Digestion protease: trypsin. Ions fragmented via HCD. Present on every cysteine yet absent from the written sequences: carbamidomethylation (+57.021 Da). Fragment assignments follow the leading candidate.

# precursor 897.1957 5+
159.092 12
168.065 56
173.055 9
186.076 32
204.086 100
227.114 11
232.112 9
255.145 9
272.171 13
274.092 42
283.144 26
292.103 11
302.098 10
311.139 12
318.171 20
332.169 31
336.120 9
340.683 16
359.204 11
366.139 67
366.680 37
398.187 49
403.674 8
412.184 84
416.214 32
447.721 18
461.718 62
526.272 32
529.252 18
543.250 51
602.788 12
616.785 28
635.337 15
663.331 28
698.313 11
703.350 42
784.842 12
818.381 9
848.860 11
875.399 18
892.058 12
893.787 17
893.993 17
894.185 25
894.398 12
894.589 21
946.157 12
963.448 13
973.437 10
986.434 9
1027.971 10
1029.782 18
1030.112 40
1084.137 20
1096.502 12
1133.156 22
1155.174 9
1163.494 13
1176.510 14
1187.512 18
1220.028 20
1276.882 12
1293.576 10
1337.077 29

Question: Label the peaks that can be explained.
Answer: 272.171 = y2, 359.204 = y3, 703.350 = y6, 818.381 = y7, 875.399 = y8, 1163.494 = y10, 963.448 = y17^2+, 1027.971 = y18^2+, 1096.502 = y19^2+, 1176.510 = y20^2+, 1220.028 = y21^2+, 1337.077 = y23^2+, 1029.782 = y27^3+, 1084.137 = y28^3+, 1133.156 = y29^3+, 1187.512 = y30^3+, 526.272 = b5, 663.331 = b6, 332.169 = b6^2+, 412.184 = b7^2+, 461.718 = b8^2+, 543.250 = b9^2+, 616.785 = b10^2+, 698.313 = b11^2+, 848.860 = b14^2+, 255.145 = y2-NH3, 986.434 = y9-NH3, 227.114 = b2-NH3, 403.674 = b7-NH3^2+, 635.337 = a6, 893.787 = prec-NH3^5+, 173.055 = internal-GD, 283.144 = internal-YF-CO, 302.098 = internal-GDE, 311.139 = internal-YF, 336.120 = internal-YGD, 159.092 = Imm-W, 893.993 = prec-NH3^5+ iso1, 1030.112 = y27^3+ iso1

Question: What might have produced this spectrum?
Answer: SRPANHCVYFYGDEISFSCHETSRFSAICQGDGTWSPR
Match confidence: 0.99